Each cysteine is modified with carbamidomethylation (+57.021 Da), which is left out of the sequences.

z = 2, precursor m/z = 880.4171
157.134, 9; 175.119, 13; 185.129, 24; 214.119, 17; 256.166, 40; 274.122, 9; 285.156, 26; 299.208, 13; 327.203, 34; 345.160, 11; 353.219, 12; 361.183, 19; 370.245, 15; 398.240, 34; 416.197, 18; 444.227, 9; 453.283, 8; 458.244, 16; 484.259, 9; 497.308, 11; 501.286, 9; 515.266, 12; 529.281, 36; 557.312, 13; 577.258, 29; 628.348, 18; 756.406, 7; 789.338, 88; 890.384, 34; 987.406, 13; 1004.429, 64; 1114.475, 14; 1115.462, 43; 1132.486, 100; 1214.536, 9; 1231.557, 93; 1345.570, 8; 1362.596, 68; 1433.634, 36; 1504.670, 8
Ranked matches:
* LAAAAMVQNTPDSEGER (confidence 0.99)
Modifications: none
Intensity explained: 90%
Bond coverage: 12 of 16
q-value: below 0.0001
Source protein: 3-hydroxyacyl-CoA dehydrogenase (H16_A0602, Q0KE21)
Taxon: Cupriavidus necator
Order taken from the database: L1-A2, P11-D12, S13-E14, G15-E16
What each peak is: 157.134 a2 | 175.119 y1 | 185.129 b2 | 214.119 int. AAA | 256.166 b3 | 274.122 int. AAM | 285.156 int. AAAA | 299.208 a4 | 327.203 b4 | 345.160 int. AAAM | 361.183 y3 | 370.245 a5 | 398.240 b5 | 501.286 a6 | 529.281 b6 | 577.258 y5 | 628.348 b7 | 756.406 b8 | 789.338 y7 | 890.384 y8 | 987.406 y9-NH3 | 1004.429 y9 | 1114.475 y10-H2O | 1115.462 y10-NH3 | 1132.486 y10 | 1214.536 y11-NH3 | 1231.557 y11 | 1345.570 y12-NH3 | 1362.596 y12 | 1433.634 y13 | 1504.670 y14

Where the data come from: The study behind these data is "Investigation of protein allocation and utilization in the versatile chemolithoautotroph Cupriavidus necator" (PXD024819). Species: Cupriavidus necator H16. Conditions of this sample: strain: H16 (DSM 428); genome: GCA_000009285.2; material: whole cells; setting: chemostat steady state; medium: minimal medium, ammonium limitation (fructose carbon source); dilution rate: 0.25 per hour. Digestion: trypsin. Instrument: Q Exactive HF; fragmentation: HCD.